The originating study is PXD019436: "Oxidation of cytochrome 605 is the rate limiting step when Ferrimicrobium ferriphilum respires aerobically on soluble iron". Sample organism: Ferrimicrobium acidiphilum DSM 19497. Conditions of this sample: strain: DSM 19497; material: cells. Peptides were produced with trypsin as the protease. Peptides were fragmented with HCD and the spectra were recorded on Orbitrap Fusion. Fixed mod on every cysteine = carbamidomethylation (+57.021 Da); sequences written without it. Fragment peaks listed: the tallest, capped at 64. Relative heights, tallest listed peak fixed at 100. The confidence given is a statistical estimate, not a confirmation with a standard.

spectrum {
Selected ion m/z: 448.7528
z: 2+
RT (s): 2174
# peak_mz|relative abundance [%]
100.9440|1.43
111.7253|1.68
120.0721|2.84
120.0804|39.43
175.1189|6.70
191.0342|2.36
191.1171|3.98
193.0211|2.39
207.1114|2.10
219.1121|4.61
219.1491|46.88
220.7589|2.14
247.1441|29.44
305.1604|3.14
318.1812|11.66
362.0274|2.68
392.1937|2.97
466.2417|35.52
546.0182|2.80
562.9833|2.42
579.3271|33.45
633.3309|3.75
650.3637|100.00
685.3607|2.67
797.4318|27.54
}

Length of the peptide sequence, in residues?
It has 8 residues.

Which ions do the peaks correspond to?
175.12 = y1 +R; 466.24 = y4 +GSF; 579.33 = y5 +L; 650.36 = y6 +A; 797.43 = y7 +F; 247.14 = b2 +VF; 318.18 = b3 +A; 305.16 = y2-NH3; 392.19 = y3-NH3; 633.33 = y6-NH3; 219.15 = a2; 191.12 = internal FA-CO; 219.11 = internal FA; 120.08 = immonium F

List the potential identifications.
VFALGSFR (confident)

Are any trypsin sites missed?
None were missed.